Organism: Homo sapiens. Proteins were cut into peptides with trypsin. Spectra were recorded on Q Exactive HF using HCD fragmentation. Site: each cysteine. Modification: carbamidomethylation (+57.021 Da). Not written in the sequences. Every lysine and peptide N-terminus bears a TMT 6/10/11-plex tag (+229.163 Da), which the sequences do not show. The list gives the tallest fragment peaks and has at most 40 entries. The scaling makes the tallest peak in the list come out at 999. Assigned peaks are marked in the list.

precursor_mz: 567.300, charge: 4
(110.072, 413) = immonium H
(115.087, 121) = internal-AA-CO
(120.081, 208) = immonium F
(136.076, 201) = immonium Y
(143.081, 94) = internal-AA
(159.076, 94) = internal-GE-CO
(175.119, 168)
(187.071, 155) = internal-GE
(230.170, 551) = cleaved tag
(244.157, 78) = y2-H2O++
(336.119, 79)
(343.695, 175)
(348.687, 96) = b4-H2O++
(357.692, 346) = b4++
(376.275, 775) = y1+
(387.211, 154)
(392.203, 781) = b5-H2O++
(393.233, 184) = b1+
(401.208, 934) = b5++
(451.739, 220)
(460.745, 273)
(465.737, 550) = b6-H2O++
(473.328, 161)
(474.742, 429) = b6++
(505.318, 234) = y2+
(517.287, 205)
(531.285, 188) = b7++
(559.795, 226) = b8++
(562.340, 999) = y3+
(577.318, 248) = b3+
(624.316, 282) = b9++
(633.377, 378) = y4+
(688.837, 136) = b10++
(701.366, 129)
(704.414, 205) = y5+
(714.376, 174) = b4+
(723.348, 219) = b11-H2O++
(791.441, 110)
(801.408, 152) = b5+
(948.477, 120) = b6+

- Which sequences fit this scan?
  YPSHSFIGEESVAAGEK [99%]

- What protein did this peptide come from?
  Inositol monophosphatase 1 (IMPA1, P29218), residues 62 to 78.

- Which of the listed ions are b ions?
  b1, b3, b4, b5, b6, b7, b8, b9 and b10.

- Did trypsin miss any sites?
  There are none.